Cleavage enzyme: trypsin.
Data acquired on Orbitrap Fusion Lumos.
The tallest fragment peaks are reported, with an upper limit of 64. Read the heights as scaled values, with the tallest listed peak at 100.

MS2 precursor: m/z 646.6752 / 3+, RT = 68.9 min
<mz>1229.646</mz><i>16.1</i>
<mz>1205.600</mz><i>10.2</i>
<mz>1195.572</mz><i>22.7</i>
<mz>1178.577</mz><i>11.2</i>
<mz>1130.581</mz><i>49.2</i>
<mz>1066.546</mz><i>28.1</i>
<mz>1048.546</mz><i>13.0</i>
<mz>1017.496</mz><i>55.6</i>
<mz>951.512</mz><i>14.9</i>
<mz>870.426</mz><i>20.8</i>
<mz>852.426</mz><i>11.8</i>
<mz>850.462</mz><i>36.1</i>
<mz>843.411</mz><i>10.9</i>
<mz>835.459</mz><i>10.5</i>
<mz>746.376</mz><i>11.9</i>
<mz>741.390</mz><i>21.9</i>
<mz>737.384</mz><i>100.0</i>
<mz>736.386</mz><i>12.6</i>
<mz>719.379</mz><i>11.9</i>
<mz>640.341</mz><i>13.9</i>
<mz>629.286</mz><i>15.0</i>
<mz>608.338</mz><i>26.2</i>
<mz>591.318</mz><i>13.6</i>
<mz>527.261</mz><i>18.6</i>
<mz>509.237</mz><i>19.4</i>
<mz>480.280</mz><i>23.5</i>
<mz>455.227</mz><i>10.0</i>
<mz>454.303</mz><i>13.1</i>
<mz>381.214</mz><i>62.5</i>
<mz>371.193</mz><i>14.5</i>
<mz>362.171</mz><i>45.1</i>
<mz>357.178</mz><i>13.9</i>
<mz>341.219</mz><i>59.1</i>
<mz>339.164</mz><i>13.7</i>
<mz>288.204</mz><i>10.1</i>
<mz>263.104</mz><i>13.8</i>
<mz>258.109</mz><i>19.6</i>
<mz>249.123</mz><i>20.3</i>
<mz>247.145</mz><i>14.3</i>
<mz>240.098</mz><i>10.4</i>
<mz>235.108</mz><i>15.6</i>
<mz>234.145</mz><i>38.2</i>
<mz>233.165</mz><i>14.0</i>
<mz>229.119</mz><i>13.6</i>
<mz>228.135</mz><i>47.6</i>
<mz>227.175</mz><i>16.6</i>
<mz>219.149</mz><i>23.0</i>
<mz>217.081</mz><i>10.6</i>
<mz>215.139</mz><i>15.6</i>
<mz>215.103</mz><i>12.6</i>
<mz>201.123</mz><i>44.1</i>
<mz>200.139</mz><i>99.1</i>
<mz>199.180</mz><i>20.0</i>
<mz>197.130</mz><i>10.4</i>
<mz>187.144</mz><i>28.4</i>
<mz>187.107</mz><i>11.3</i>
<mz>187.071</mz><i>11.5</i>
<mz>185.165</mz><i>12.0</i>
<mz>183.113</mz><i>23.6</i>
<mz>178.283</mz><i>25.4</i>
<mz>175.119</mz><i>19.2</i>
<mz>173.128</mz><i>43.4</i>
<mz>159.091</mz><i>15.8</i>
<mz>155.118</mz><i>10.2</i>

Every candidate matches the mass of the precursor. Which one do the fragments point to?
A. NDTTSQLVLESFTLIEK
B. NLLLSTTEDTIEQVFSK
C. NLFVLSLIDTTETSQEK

Choose B, NLLLSTTEDTIEQVFSK. Matched b and y ions stand at 0 for A, 12 for B and 1 for C.

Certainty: firm, 99%
Matched peaks:
- 234.145: y2
- 381.214: y3
- 480.280: y4
- 608.338: y5
- 737.384: y6
- 850.462: y7
- 951.512: y8
- 1066.546: y9
- 1195.572: y10
- 228.135: b2
- 341.219: b3
- 454.303: b4
- 591.318: y5-NH3
- 719.379: y6-H2O
- 1048.546: y9-H2O
- 200.139: a2
- 173.128: int(LS-CO)
- 183.113: int(LS-H2O)
- 187.144: int(TI-CO)
- 197.130: int(TI-H2O)
- 199.180: int(LL-CO)
- 201.123: int(LS)
- 215.139: int(TI)
- 217.081: int(DT)
- 219.149: int(VF-CO)
- 227.175: int(LL)
- 235.108: int(FS)
- 240.098: int(EQ-H2O)
- 247.145: int(VF)
- 258.109: int(EQ)
- 339.164: int(EQV-H2O)
- 357.178: int(EQV)
- 371.193: int(IEQ)